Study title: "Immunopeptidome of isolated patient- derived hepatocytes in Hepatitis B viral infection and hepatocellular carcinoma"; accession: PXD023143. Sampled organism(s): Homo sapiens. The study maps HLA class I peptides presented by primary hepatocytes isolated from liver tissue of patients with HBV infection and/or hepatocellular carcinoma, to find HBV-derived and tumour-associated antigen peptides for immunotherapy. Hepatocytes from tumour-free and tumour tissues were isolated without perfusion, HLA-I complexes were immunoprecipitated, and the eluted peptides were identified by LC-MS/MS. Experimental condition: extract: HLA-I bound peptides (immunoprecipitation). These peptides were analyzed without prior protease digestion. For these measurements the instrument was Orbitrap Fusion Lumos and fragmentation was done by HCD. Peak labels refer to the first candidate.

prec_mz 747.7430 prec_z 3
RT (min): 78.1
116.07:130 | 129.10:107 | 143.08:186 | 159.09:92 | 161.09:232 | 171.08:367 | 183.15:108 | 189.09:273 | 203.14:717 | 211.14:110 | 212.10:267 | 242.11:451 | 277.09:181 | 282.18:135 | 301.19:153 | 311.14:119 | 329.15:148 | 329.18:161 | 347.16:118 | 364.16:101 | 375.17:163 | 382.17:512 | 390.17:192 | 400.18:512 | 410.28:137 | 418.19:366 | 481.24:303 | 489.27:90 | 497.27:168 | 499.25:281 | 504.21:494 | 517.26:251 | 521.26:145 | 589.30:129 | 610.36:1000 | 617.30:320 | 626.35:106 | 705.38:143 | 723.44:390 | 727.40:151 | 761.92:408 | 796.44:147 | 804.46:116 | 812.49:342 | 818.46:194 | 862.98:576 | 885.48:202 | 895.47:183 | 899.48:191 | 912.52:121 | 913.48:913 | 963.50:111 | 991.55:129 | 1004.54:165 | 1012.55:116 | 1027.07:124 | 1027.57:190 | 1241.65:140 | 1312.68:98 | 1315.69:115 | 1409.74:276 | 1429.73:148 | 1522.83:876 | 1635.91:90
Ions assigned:
m/z 203.14: y2 +LA
m/z 812.49: y8
m/z 1315.69: y12
m/z 862.98: y16++
m/z 912.52: y17++ +V
m/z 991.55: y19++ +SA
m/z 1027.07: y20++ +A
m/z 189.09: b2 +ST
m/z 347.16: b4 +AS
m/z 418.19: b5 +A
m/z 517.26: b6 +V
m/z 727.40: b8 +PL
m/z 1027.57: b11 +AKT
m/z 1429.73: b14 +DTW
m/z 963.50: b19++
m/z 171.08: b2-H2O
m/z 242.11: b3-H2O
m/z 329.15: b4-H2O
m/z 400.18: b5-H2O
m/z 499.25: b6-H2O
m/z 161.09: a2
m/z 489.27: a6
m/z 282.18: int. PLA
m/z 301.19: int. AKT
m/z 329.18: int. ASAV
m/z 410.28: int. PLAK
m/z 497.27: int. PKDVG
m/z 504.21: int. TDTW
m/z 610.36: int. PKDVGI
m/z 626.35: int. PLAKTD
m/z 159.09: imm. W
Sequence: STASAVPLAKTDTWPKDVGILA
Reliability: confident, 99%
Modifications: none; Chemical formula: C101H165N25O32; Error: +0.9 ppm; Explained intensity: 52%; Backbone bonds with an ion: 11 of 21; Protein: Hydroxymethylglutaryl-CoA synthase, mitochondrial (HMGCS2, P54868); Protein positions: 37-58; Precursor neutral mass: 2240.207 Da; Order not shown by the fragments: S1-T2, P7-L8, A9-K10, D12-W14, P15-G19, L21-A22